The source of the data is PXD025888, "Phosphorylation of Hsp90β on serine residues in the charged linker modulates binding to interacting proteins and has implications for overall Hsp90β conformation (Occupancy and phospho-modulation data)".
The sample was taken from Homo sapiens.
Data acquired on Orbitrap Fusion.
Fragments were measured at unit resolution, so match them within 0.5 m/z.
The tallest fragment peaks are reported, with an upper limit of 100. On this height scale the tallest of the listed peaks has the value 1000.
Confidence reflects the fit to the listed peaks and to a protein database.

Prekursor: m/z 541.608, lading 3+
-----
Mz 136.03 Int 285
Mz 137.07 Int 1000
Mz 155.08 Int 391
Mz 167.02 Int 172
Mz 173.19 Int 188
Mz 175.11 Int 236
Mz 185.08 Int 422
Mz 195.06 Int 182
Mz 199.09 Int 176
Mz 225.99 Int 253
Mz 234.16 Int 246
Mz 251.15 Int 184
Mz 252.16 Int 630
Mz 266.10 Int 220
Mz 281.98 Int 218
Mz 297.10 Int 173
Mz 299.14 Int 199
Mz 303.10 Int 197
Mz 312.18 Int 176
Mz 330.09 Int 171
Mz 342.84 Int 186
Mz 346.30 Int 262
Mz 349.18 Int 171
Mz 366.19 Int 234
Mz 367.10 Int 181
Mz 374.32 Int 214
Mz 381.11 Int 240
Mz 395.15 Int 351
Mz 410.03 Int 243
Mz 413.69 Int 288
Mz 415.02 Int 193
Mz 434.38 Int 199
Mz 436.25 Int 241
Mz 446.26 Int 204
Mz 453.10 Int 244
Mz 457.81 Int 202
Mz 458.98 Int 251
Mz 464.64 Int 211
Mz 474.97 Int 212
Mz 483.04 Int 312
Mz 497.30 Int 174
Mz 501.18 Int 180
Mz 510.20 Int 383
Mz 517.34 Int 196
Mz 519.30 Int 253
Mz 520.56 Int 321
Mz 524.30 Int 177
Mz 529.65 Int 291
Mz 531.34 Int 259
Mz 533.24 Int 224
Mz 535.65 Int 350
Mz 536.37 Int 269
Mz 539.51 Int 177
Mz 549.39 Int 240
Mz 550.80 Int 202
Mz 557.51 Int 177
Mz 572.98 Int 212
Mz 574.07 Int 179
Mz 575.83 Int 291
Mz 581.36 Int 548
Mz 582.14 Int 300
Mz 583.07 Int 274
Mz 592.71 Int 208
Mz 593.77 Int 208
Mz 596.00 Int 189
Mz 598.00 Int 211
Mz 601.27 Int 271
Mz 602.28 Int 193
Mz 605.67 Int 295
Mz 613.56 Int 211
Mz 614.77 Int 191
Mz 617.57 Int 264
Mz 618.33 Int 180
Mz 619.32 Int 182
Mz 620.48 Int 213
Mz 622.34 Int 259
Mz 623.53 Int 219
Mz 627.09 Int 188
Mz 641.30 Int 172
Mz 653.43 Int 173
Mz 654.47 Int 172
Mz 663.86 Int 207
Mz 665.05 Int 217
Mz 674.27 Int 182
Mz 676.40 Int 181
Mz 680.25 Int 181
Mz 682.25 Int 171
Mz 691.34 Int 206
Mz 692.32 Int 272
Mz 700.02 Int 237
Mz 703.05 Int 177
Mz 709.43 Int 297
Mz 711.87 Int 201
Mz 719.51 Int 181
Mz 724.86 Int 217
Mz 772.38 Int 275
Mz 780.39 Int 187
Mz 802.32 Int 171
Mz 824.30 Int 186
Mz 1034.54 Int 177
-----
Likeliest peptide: K[+8.0142]TESFQNAQAGSNPK[+8.0142] - very high
Mods: a heavy SILAC label on K1 and a heavy SILAC label on K15
Theoretical neutral mass: 1621.8031 Da
Explained intensity: 22%
Backbone bonds with an ion: 8 of 14
Protein: A-kinase anchor protein 1, mitochondrial (AKAP1, Q92667)
Precursor neutral mass: 1621.802 Da
Residues the ladder does not order: K1-F5, Q6-N7, G11-S12
Interpreted peaks: 137.07: y1-H2O, 252.16: y2, 581.36: y6, 155.08: y1, 510.20: y5, 535.65: precursor-H2O 3+, 709.43: y7, 601.27: b5, 234.16: y2-H2O, 436.25: b4-H2O or y4-NH3, 366.19: y3, 457.81: b8 2+, 780.39: y8, 557.51: b10 2+, 349.18: b3-H2O or y3-NH3